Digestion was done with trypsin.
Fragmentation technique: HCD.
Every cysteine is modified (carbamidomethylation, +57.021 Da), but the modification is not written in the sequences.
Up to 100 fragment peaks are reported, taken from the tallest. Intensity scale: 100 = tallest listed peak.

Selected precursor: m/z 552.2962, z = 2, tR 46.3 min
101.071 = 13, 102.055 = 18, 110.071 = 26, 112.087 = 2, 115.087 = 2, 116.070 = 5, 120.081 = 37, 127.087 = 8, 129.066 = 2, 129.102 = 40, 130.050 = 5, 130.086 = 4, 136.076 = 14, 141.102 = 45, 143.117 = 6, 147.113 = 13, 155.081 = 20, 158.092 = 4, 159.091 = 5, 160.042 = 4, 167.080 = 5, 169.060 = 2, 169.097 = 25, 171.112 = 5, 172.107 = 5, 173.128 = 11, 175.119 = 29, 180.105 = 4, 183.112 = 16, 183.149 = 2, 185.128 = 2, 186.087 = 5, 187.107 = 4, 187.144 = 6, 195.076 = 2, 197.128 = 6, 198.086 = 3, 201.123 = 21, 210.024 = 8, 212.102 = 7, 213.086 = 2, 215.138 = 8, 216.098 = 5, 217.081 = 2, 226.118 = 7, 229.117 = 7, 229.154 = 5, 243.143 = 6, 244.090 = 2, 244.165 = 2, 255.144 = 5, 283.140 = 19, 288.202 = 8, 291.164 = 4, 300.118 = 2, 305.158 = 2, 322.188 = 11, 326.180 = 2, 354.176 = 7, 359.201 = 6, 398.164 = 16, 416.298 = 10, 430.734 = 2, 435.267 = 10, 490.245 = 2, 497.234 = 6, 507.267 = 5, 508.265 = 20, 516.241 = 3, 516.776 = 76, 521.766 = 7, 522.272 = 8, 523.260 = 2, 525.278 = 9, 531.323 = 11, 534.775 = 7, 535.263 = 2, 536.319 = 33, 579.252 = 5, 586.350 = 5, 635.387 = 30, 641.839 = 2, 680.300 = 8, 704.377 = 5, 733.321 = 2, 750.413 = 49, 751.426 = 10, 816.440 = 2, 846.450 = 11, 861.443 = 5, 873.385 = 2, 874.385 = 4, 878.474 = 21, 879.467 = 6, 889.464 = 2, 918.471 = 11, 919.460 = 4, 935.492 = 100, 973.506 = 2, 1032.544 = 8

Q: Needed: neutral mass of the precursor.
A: In daltons, 1102.578, from (m/z − 1.00728) × 2.

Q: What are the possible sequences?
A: {"APGQDVTLFR": 0.99}

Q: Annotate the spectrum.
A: 101.071 is immonium Q; 112.087 is immonium R-NH3; 120.081 is immonium F; 127.087 is int(PG-CO); 141.102 is a(2); 155.081 is int(PG); 158.092 is y(1)-NH3; 169.097 is b(2); 173.128 is int(VT-CO); 175.119 is y(1); 183.112 is int(VT-H2O); 186.087 is int(GQ); 187.144 is int(TL-CO); 197.128 is int(TL-H2O); 201.123 is int(VT); 215.138 is int(TL); 216.098 is int(QD-CO); 226.118 is b(3); 244.090 is int(QD); 283.140 is int(PGQ); 305.158 is y(2)-NH3; 322.188 is y(2); 326.180 is a(4); 354.176 is b(4); 398.164 is int(PGQD); 430.734 is y(7)-H2O^2+; 435.267 is y(3); 497.234 is int(PGQDV); 508.265 is y(9)-NH3^2+; 516.776 is y(9)^2+; 536.319 is y(4); 635.387 is y(5); 750.413 is y(6); 861.443 is y(7)-NH3; 878.474 is y(7); 918.471 is y(8)-NH3; 935.492 is y(8); 1032.544 is y(9)

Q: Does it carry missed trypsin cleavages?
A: There are none.